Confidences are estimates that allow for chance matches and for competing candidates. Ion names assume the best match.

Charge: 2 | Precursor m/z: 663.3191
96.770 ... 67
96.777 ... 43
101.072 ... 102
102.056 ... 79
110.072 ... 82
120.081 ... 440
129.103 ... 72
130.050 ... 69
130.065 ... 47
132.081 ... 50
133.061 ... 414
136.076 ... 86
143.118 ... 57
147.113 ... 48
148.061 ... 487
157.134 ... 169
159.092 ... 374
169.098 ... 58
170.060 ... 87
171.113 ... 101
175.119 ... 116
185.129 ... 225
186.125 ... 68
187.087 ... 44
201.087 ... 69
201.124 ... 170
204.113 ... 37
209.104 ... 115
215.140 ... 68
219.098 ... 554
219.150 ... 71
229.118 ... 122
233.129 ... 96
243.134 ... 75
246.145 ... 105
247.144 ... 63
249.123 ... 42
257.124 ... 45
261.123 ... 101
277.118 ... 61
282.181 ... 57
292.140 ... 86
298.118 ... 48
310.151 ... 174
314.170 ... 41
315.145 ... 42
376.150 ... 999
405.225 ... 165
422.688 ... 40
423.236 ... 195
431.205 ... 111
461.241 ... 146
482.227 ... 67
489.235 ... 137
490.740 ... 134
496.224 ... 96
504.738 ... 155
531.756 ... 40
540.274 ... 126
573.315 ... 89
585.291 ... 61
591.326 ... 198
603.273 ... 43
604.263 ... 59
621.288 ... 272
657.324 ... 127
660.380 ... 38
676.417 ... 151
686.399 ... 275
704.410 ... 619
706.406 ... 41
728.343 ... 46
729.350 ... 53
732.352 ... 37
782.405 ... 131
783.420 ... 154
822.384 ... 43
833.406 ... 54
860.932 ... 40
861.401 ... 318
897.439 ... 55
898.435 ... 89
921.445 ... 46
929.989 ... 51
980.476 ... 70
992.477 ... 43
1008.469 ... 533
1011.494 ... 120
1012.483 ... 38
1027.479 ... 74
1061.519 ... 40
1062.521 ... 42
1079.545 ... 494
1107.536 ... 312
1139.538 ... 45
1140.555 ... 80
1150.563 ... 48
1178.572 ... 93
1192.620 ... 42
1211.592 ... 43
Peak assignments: 148.06: y1, 219.10: y2, 897.44: y7, 1011.49: y8, 1139.54: y9, 315.15: b2, 585.29: b4, 732.35: b5, 861.40: b6, 431.21: b6 2+, 1008.47: b7, 504.74: b7 2+, 1107.54: b8, 1178.57: b9, 130.05: y1-H2O, 201.09: y2-H2O, 298.12: b2-NH3, 422.69: b6-NH3 2+, 496.22: b7-NH3 2+, 833.41: a6, 980.48: a7, 1079.55: a8, 101.07: Q immonium, 102.06: E immonium, 120.08: F immonium, 159.09: W immonium
Sequence: WQNRFEFVAE
Posterior probability: 99%
Mods: none; Formula: C62H84N16O17; Monoisotopic mass: 1324.6200 Da; Precursor mass error: +2.7 ppm; Matched intensity: 37%; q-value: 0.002; Termini: one end was not made by the enzyme; Order not fixed by the main ion series: none

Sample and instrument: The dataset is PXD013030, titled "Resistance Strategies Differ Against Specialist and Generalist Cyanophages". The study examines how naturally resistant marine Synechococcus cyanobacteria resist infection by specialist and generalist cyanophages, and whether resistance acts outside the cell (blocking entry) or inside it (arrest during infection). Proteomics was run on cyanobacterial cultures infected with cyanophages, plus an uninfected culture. The sample: organism: Synechococcus; treatment: cyanophage infection. Cleaved with trypsin. MS instrument: Q Exactive | fragmentation: HCD.